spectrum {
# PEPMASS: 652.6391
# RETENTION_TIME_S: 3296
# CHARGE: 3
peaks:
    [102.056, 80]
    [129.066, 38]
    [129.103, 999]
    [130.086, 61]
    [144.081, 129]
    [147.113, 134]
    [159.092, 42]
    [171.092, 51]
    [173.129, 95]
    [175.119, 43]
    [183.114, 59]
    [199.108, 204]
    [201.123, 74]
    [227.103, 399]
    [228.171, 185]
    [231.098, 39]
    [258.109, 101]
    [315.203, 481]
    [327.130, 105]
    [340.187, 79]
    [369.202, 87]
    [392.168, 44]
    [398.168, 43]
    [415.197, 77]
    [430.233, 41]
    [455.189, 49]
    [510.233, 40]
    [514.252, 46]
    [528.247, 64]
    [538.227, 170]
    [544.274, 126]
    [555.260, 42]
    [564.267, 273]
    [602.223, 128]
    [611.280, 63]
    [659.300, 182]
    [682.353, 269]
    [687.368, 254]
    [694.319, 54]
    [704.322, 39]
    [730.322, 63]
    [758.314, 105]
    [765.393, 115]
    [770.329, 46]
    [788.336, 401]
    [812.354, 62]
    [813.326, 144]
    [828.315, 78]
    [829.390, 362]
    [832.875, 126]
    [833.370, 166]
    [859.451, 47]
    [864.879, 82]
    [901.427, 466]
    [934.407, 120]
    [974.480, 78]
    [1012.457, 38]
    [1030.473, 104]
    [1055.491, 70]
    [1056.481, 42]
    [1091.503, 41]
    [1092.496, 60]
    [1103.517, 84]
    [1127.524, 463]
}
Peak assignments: 102.056 is E immonium; 129.066 is int AG; 129.103 is y1-H2O; 130.086 is y1-NH3; 147.113 is y1; 183.114 is b4-NH3²⁺; 199.108 is int PE-CO; 201.123 is y2-NH3; 227.103 is int PE; 228.171 is b2; 315.203 is y3; 327.130 is int NDP; 340.187 is int PEI; 398.168 is int NDPA; 415.197 is b9²⁺; 430.233 is y4; 455.189 is int PGGDAG; 528.247 is b11²⁺; 544.274 is y5; 555.260 is y10-H2O²⁺; 564.267 is y10²⁺; 659.300 is y6; 682.353 is b8; 765.393 is b9-CH4SO; 770.329 is y7-H2O; 788.336 is y7; 812.354 is b9-NH3; 829.390 is b9; 832.875 is y17-CH4SO²⁺; 833.370 is y17-CH4SO²⁺+i; 864.879 is y17²⁺; 901.427 is y8; 1012.457 is y9-H2O; 1030.473 is y9; 1055.491 is b11; 1127.524 is y10
What it could be:
  VKPGGDAGM(ox)PEIEDNDPAK 99%
Mods: oxidation on M9
Theoretical neutral mass: 1954.8942 Da
Share of listed intensity explained: 74%
Cleavages seen: 11 of 18
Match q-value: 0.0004
Measured neutral mass: 1954.895 Da
Order not shown by the fragments: V1-K2, P3-G8, P17-A18

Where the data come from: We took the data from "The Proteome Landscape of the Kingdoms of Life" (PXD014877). The sample: organism: Gallus gallus; fraction: high-pH fraction 7. For digestion, trypsin was used. Fragmentation by HCD; spectra measured on Q Exactive.